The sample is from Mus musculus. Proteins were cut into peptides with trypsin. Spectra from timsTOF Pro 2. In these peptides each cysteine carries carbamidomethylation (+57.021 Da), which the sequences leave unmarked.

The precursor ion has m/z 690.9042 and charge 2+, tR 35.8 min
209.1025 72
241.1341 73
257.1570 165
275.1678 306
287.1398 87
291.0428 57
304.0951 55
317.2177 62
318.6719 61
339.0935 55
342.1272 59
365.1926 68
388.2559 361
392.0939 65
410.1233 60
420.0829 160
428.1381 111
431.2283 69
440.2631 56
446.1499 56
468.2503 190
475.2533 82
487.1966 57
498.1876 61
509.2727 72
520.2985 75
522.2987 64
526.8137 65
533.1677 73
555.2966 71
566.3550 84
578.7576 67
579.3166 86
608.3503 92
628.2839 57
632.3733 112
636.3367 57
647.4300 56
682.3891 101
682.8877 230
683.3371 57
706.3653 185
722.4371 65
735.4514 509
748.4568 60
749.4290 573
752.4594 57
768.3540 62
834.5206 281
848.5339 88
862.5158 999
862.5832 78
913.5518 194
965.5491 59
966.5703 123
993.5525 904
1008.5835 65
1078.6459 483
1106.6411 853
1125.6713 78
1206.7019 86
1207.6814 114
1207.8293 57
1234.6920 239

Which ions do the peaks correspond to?
275.1678 is y2 | 318.6719 is b6++ | 388.2559 is y3 | 440.2631 is a4 | 468.2503 is b4 | 526.8137 is y9-NH3++ | 608.3503 is a6 | 632.3733 is y5 | 636.3367 is b6 | 682.3891 is prec-NH3++ | 749.4290 is b7 | 834.5206 is a8 | 862.5158 is b8 | 913.5518 is y8 | 993.5525 is b9 | 1078.6459 is a10 | 1106.6411 is b10 | 1206.7019 is a11 | 1234.6920 is b11

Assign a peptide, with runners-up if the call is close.
#1 [-17.0265]-QSLRPALLMLQK	99%

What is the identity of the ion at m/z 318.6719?
mz=318.6719; ion=b6++; description=the first 6 residues (QSLRPA), charge 2+

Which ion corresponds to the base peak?
The signal at m/z 862.5158 corresponds to b8, namely the first 8 residues (QSLRPALL), charge 1+.

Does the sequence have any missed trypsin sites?
No.